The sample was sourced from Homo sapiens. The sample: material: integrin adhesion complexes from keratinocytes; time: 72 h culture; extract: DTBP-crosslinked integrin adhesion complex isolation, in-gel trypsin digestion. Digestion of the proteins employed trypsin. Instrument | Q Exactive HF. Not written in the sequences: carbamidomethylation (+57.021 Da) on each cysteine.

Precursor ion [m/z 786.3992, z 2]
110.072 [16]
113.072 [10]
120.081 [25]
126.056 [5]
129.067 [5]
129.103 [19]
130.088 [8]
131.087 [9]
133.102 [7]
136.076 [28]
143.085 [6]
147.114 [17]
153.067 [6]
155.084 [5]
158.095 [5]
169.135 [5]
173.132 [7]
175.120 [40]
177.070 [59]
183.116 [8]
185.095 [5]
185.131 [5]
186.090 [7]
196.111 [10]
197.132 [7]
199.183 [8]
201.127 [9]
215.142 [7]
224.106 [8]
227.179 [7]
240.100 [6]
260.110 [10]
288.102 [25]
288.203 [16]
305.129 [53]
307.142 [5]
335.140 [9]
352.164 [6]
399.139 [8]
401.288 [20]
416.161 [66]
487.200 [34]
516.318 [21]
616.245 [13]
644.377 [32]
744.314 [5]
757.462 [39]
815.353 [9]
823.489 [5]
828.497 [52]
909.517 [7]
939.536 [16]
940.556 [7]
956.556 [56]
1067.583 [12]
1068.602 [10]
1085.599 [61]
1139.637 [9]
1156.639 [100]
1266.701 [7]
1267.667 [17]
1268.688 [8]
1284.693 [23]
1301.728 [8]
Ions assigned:
| m/z | ion |
|---|---|
| 175.12 | y1+ +R |
| 288.20 | y2+ +L |
| 401.29 | y3+ +I |
| 516.32 | y4+ +D |
| 644.38 | y5+ +Q |
| 757.46 | y6+ +L |
| 828.50 | y7+ +A |
| 956.56 | y8+ +Q |
| 1085.60 | y9+ +E |
| 1156.64 | y10+ +A |
| 1284.69 | y11+ +Q |
| 288.10 | b2+ +(+27.99)-MQ |
| 416.16 | b3+ +Q |
| 487.20 | b4+ +A |
| 616.25 | b5+ +E |
| 158.10 | y1-NH3+ |
| 939.54 | y8-NH3+ |
| 1067.58 | y9-H2O+ |
| 1267.67 | y11-NH3+ |
| 399.14 | b3-NH3+ |
| 260.11 | a2+ |
| 185.13 | internal AL |
Likeliest peptide: (+27.99)-MQQAEQALQDILR (high)
Monoisotopic mass: 1570.7773 Da
Bonds covered: 11 of 12
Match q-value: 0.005
Protein's organism: Homo sapiens
Residues whose order the peaks leave open: M1-Q2